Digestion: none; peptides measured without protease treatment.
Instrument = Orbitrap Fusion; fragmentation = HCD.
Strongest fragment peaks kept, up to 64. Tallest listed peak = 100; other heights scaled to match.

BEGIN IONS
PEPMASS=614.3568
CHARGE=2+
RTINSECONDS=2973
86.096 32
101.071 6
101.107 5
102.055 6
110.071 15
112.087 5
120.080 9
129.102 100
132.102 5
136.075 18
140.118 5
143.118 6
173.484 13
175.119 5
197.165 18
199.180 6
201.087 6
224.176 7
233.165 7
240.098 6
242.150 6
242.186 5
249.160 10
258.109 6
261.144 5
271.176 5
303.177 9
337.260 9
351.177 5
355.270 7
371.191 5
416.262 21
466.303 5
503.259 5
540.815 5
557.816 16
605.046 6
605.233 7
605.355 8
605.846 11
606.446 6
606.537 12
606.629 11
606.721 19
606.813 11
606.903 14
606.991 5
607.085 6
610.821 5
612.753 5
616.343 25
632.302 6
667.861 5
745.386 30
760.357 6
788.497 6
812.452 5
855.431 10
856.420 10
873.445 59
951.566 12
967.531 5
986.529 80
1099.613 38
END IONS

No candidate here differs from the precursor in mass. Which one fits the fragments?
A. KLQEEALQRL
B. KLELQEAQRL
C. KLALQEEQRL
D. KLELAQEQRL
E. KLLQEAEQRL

The answer is KLLQEAEQRL, option E. Matched b and y ions by option: 6 for A, 7 for B, 6 for C, 6 for D and 10 for E.

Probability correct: 99%
Labelled peaks: [(986.53, "y8"), (873.45, "y7"), (1099.61, "y9"), (86.10, "imm(L/I)"), (745.39, "y6"), (616.34, "y5"), (416.26, "y3"), (605.85, "parent-17^2"), (856.42, "y7-17"), (855.43, "y7-18"), (337.26, "b3-18"), (605.36, "parent-18^2"), (224.18, "b2-18"), (355.27, "b3"), (102.06, "imm(E)"), (201.09, "internal EA"), (242.15, "internal LQ"), (240.10, "internal QE-18"), (258.11, "internal QE"), (101.07, "imm(Q)"), (371.19, "internal LQE"), (242.19, "b2"), (132.10, "y1"), (101.11, "a1"), (112.09, "imm(R-17)"), (271.18, "y2-17"), (812.45, "b7"), (466.30, "b4-17")]